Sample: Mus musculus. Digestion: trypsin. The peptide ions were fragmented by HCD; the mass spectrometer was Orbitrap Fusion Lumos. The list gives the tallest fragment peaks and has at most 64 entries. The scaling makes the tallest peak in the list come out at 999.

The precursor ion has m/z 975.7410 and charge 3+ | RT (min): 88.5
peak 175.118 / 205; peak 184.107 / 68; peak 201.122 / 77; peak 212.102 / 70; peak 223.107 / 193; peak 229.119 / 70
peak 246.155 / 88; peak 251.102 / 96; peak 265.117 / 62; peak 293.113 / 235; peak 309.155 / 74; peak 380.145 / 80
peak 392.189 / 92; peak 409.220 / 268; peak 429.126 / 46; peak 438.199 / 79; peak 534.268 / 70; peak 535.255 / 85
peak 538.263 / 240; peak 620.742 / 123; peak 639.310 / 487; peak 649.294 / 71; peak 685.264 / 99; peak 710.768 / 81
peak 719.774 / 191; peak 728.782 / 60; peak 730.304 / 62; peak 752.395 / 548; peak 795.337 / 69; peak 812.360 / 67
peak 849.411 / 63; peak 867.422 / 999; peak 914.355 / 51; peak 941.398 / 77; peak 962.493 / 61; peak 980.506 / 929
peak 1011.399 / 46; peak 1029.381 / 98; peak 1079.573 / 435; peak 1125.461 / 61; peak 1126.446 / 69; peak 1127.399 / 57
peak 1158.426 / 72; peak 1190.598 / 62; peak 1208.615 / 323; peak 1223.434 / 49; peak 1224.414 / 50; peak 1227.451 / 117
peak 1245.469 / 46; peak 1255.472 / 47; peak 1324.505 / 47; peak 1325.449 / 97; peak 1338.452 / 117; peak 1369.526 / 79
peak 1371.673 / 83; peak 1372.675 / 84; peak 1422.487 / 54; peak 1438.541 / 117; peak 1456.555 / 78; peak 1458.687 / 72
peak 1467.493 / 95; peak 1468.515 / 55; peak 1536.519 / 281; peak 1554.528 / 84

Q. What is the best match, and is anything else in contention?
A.
1. NPPPQDYES(+79.97)DDESYEVLDLTEYAR: 0.98

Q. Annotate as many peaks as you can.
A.
y1	175.118
a2	184.107
int(EV-CO)	201.122
b2	212.102
int(SY-CO)	223.107
int(EV)	229.119
y2	246.155
int(SY)	251.102
int(YE-CO)	265.117
int(YE)	293.113
b3	309.155
int(ESY)	380.145
y3-NH3	392.189
y3	409.220
int(PPQD)	438.199
b5	534.268
int(PPPQD)	535.255
y4	538.263
y5	639.310
b6	649.294
int(PPQDYE)	730.304
y6	752.395
b7-NH3	795.337
b7	812.360
y7-H2O	849.411
y7	867.422
b8	941.398
y8-H2O	962.493
y8	980.506
y9	1079.573
y10-H2O	1190.598
y10	1208.615
b10	1223.434
b11	1338.452
b12-H3PO4	1369.526
y11	1371.673
y11 iso1	1372.675
b13-H3PO4	1456.555
b12	1467.493
b13-H2O	1536.519
b13	1554.528

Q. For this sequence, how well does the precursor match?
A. Theory gives m/z 975.7377; the error is then +3.4 ppm.

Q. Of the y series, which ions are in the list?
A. y1, y2, y3, y4, y5, y6, y7, y8, y9, y10 and y11.